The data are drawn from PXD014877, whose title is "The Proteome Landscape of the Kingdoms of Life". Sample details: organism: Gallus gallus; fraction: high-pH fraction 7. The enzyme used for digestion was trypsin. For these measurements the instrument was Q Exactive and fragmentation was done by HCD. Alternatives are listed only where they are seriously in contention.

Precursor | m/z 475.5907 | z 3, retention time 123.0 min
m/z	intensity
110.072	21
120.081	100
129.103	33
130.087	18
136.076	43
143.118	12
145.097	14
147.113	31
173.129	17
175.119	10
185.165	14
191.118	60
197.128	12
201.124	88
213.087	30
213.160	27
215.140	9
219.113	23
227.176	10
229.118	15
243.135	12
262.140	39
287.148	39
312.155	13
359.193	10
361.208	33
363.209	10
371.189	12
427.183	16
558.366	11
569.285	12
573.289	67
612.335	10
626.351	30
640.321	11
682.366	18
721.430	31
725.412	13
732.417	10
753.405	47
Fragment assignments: 147.11: y1; 262.14: y2; 361.21: y3; 573.29: y5; 287.15: y5 2+; 569.29: b6; 682.37: b7; 753.41: b8; 129.10: y1-H2O; 130.09: y1-NH3; 725.41: a8; 197.13: internal-VP; 213.09: internal-PD; 312.16: internal-VPD; 427.18: internal-PDVN[+0.9840]; 110.07: immonium H; 120.08: immonium F
Shortlist:
1. GFGHIGIAVPDVN[+0.9840]K | firm
Molecular formula: C65H101N17O19 | Theoretical neutral mass: 1423.7460 Da | Matched intensity: 53% | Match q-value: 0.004 | From protein: Lactoylglutathione lyase (GLO1, A0A1L1RZK1) | Protein positions: 120-133